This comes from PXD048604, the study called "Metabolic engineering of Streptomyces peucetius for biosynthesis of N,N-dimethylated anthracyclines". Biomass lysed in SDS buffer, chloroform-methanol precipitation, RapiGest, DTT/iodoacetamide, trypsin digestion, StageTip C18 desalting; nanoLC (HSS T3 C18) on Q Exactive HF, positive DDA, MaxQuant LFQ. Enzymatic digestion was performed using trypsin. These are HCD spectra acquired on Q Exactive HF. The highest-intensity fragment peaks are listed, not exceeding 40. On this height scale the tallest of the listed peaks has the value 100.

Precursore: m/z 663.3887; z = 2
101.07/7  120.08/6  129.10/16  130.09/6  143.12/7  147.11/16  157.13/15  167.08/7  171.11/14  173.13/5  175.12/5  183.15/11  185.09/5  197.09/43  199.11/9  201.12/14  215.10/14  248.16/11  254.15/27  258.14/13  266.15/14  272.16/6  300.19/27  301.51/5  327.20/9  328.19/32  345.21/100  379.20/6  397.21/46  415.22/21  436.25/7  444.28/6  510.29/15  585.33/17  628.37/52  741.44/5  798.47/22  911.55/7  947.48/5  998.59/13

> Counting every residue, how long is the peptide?
It has 13 residues.

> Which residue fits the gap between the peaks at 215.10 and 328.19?
Measured gap 113.09 versus residue mass 113.08: a match to leucine or isoleucine (L/I).

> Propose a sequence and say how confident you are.
(+42.01)-TAISLGIPSVPTK
P(correct): 99%

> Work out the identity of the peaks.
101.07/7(n/a)  120.08/6(n/a)  129.10/16(y1-H2O)  130.09/6(y1-NH3)  143.12/7(int(LG-CO))  147.11/16(y1)  157.13/15(n/a)  167.08/7(int(PS-H2O))  171.11/14(int(LG))  173.13/5(int(IS-CO))  175.12/5(n/a)  183.15/11(n/a)  185.09/5(int(PS))  197.09/43(b2-H2O)  199.11/9(int(PT))  201.12/14(int(IS))  215.10/14(b2)  248.16/11(y2)  254.15/27(int(AIS-H2O))  258.14/13(int(SLG))  266.15/14(n/a)  272.16/6(int(AIS))  300.19/27(a3)  301.51/5(n/a)  327.20/9(y3-H2O)  328.19/32(b3)  345.21/100(y3)  379.20/6(n/a)  397.21/46(b4-H2O)  415.22/21(b4)  436.25/7(n/a)  444.28/6(y4)  510.29/15(b5-H2O)  585.33/17(b6)  628.37/52(y6)  741.44/5(n/a)  798.47/22(y8)  911.55/7(n/a)  947.48/5(n/a)  998.59/13(y10)

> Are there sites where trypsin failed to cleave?
None were missed.